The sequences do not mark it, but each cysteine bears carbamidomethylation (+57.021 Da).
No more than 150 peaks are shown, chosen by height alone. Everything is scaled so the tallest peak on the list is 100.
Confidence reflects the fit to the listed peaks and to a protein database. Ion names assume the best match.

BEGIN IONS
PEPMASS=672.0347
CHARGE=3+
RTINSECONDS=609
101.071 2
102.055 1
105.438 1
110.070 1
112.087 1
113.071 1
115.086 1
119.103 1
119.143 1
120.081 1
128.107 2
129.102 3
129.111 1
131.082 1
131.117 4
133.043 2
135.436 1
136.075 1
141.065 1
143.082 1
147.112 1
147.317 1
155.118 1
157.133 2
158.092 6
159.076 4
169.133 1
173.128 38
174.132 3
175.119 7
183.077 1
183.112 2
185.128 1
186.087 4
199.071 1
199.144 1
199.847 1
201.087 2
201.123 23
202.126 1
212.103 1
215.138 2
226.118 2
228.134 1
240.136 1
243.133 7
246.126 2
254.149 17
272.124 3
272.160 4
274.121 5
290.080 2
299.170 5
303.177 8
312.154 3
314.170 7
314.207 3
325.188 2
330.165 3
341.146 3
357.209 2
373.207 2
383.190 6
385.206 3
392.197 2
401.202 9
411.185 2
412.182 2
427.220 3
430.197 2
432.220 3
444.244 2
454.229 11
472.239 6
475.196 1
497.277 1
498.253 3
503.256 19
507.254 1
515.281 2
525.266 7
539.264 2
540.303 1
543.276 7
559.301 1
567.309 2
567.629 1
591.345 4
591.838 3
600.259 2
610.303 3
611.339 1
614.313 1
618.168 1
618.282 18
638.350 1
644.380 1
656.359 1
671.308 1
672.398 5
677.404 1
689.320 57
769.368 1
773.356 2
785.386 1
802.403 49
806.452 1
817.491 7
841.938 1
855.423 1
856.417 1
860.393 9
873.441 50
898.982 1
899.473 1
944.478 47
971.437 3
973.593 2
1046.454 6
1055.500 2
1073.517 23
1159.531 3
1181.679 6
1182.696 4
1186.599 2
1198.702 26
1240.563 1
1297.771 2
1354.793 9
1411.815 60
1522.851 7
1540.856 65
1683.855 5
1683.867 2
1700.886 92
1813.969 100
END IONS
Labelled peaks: y16 (1813.969), y15 (1700.886), y14 (1540.856), y13 (1411.815), a2 (173.128), y10 (1198.702), b2 (201.123), int GVP (254.149), y12 (1354.793), y1 (175.119), y7 (817.491), y14-H2O (1522.851), y1-NH3 (158.092), y10-NH3 (1181.679), int LC (274.121), y10-NH3++ (591.345), b3 (314.207), a2 iso1 (174.132), y11 (1297.771), int CE (290.080), y8 (973.593), int VPQ (325.188), b2-H2O (183.112), imm. C(cam) (133.043), imm. Q (101.071), y15-NH3 (1683.867), int PQ (226.118), int LC-CO (246.126), b2 iso1 (202.126), y16-NH3++ (898.982), y15-H2O++ (841.938), int PQRPVV (677.404), y17+++ (638.350), imm. F (120.081), int VV (199.144), imm. E (102.055), imm. R-NH3 (112.087)
Match: TVLCEGGVPQRPVVFVTR
Estimated confidence: secure
Alternative assignments: none in contention
Modifications: only the fixed ones; Formula: C89H148N26O25S; Calculated mass: 2013.0830 Da; Mass error: -0.3 ppm; Explained intensity: 51%; Cleavages seen: 11 of 17

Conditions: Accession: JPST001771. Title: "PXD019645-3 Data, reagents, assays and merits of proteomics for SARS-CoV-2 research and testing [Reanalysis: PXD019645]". Sample conditions: material: cells. The digest was prepared with trypsin. For these measurements the instrument was Orbitrap Fusion Lumos.